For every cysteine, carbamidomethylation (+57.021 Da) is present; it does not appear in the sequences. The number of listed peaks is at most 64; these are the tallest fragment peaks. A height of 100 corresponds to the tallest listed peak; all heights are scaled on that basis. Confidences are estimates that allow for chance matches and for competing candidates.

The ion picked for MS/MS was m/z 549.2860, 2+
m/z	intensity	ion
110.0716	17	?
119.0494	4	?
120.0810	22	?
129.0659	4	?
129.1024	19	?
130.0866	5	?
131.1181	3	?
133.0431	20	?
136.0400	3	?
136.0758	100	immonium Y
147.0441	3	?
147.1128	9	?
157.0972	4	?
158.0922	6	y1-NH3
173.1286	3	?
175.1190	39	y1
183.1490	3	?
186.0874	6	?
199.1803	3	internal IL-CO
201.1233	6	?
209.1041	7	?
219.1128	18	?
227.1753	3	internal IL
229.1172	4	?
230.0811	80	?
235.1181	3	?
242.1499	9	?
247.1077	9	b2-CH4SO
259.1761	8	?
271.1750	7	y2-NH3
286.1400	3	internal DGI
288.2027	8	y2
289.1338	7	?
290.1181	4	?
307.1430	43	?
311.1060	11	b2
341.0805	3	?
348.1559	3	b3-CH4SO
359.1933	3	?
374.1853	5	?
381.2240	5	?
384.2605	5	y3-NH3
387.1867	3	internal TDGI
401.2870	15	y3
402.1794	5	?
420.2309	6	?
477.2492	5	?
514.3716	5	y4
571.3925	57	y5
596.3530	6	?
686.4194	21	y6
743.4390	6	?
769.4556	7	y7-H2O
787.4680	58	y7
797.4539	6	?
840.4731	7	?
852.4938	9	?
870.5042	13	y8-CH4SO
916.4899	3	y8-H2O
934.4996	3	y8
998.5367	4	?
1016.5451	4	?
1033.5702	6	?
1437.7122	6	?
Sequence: YM[Oxidation]TDGILLR
Confidence: 0.99
Runners-up: none found
PTMs: oxidation on M2
Chemical formula: C48H80N12O15S
Theoretical neutral mass: 1096.5587 Da
Precursor error: -1.1 ppm
Backbone bonds with an ion: 8 of 8
Order not shown by the fragments: none

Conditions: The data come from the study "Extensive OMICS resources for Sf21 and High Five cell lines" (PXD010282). The study covers Spodoptera frugiperda and Trichoplusia ni. Conditions of this sample: strain: Sf21; material: cells; extract: tryptic peptides, high pH reversed-phase prefractionated; method: MaxQuant Andromeda peak list, HCD FTMS. Protease: trypsin. Multiply charged fragments may be listed at their singly charged m/z, since the data were charge-deconvoluted.